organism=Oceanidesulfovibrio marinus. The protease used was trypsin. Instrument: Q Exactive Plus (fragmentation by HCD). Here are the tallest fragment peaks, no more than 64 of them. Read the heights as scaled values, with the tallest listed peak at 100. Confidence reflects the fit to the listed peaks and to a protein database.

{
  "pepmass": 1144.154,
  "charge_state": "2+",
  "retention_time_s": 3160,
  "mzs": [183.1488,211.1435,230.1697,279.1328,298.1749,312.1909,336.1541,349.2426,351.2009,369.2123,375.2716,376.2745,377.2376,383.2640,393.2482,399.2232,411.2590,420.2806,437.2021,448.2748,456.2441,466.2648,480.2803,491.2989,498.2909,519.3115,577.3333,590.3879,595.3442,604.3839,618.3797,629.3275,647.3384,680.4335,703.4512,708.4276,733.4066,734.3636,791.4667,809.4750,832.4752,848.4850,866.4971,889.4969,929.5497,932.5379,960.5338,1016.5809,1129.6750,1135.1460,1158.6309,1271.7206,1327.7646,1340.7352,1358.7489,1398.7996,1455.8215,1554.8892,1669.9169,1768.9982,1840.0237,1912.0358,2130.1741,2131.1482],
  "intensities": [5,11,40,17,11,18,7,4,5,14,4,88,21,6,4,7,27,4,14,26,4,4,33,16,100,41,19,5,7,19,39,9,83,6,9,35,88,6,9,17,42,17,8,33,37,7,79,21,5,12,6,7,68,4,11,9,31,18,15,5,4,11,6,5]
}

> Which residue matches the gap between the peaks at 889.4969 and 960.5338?
The residue matching the gap of 71.0369 is alanine (A), residue mass 71.0371.

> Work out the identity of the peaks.
376.2745: y1 | 491.2989: y2 | 604.3839: y3 | 703.4512: y4 | 929.5497: y6 | 1016.5809: y7 | 1327.7646: y10 | 1398.7996: y11 | 1554.8892: y13 | 1669.9169: y14 | 1768.9982: y15 | 1840.0237: y16 | 377.2376: b1 | 448.2748: b2 | 519.3115: b3 | 618.3797: b4 | 733.4066: b5 | 832.4752: b6 | 889.4969: b7 | 960.5338: b8 | 1158.6309: b10 | 1271.7206: b11 | 1358.7489: b12 | 1912.0358: b17 | 1340.7352: b12-H2O | 349.2426: a1 | 420.2806: a2 | 590.3879: a4 | 932.5379: a8 | 1135.1460: prec-H2O^2+ | 298.1749: int LSP | 312.1909: int PTL | 399.2232: int PTLS | 230.1697: whole tag

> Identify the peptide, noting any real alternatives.
#1 (tmt)-FAAVDVGAPTLSPEVLDK(tmt): 99%

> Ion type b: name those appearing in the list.
b1, b2, b3, b4, b5, b6, b7, b8, b10, b11, b12 and b17.

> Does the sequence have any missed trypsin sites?
No.

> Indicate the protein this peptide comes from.
ABC transporter substrate-binding protein (E8L03_02155, A0ABX6NB33), residues 411 to 428; number of other genes with the same peptide: 1.